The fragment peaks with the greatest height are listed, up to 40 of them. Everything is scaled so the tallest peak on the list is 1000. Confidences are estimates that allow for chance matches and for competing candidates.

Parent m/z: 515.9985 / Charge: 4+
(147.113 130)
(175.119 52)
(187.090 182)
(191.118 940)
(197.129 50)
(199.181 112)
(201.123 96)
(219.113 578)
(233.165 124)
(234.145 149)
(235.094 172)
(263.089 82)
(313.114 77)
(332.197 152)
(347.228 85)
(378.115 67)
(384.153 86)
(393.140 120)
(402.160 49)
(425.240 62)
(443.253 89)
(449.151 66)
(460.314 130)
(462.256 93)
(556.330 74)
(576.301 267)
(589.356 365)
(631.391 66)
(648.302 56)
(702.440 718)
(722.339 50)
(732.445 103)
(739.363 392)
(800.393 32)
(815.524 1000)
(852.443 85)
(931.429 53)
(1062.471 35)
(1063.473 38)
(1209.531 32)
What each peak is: y1 +K 147.113, y2 +S 234.145, y3 +L 347.228, y4 +D 462.256, y5 +N 576.301, y6 +Y 739.363, y7 +I 852.443, b2 +MM 263.089, b3 +D 378.115, b4 +A 449.151, b11 1209.531, y6-NH3 722.339, b10-H2O 1062.471, a2 235.094, YND internal 393.140, b10-H2O 13C 1063.473
Ranking: {"MMDAIKGTMTEIYNDLSK": "confident"}
Chemical formula: C87H145N21O30S3; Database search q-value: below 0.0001; Protein: Protein kinase C binding protein 1 (Zmynd8, Q80Y82); Species: Mus musculus; Stretches of unproven order: I5-E11

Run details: Sample source (organism): Mus musculus. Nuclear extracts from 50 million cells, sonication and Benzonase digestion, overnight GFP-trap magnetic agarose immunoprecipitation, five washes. Experimental condition: material: nuclear extract; extract: GFP-trap immunoprecipitate. enzyme=trypsin. The instrument in this experiment was Q Exactive HF-X; ions were fragmented by HCD.